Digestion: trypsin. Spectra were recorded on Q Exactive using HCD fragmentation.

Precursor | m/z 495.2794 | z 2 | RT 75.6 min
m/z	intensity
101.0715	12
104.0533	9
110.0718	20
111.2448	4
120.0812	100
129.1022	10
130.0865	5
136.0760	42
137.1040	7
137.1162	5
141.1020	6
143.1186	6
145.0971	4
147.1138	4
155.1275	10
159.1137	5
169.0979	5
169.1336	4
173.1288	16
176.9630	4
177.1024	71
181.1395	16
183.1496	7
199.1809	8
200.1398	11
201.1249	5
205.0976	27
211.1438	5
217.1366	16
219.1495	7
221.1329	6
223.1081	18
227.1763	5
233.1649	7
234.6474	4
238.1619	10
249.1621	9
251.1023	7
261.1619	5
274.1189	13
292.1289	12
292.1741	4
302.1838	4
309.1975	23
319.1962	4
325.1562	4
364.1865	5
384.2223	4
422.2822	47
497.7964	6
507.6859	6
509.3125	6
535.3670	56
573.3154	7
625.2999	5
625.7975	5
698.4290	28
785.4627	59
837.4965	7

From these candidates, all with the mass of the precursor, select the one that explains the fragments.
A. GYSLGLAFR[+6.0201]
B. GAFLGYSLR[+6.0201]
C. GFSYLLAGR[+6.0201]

Best fit: C
Matching b and y ions: 1 for A, 1 for B and 9 for C.

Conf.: 0.99
Identified fragments: y1+ (181.1395), y2+ (238.1619), y3+ (309.1975), y4+ (422.2822), y5+ (535.3670), y6+ (698.4290), y7+ (785.4627), b2+ (205.0976), b3+ (292.1289), y2-NH3+ (221.1329), y3-NH3+ (292.1741), b3-H2O+ (274.1189), a2+ (177.1024), int(LL-CO) (199.1809), int(SY-CO) (223.1081), int(LL) (227.1763), int(SY) (251.1023), int(SYL) (364.1865), Imm-F (120.0812), Imm-Y (136.0760)